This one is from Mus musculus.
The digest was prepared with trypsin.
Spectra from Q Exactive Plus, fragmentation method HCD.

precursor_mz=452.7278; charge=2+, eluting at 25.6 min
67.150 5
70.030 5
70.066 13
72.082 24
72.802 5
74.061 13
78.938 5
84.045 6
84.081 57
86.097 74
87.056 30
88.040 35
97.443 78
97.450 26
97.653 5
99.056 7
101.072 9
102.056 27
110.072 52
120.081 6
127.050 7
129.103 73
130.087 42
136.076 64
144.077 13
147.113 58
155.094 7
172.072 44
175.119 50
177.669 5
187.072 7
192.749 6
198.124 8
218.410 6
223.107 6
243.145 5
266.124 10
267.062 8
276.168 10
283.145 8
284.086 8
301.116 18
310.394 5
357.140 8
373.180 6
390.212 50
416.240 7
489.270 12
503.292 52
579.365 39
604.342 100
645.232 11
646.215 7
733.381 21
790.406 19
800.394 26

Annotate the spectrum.
175.119 -> y1, 276.168 -> y2, 390.212 -> y3, 503.292 -> y4, 604.342 -> y5, 733.381 -> y6, 790.406 -> y7, 172.072 -> b2, 301.116 -> b3, 373.180 -> y3-NH3, 243.145 -> y4-H2O^2+, 284.086 -> b3-NH3, 87.056 -> a1, 144.077 -> a2, 74.061 -> immonium T, 84.045 -> immonium E-H2O, 86.097 -> immonium L/I, 102.056 -> immonium E

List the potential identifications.
1) NGETINTR [high, 99%]

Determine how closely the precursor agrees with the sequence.
The calculated m/z equals 452.7278; accordingly, the error equals 0.0 ppm.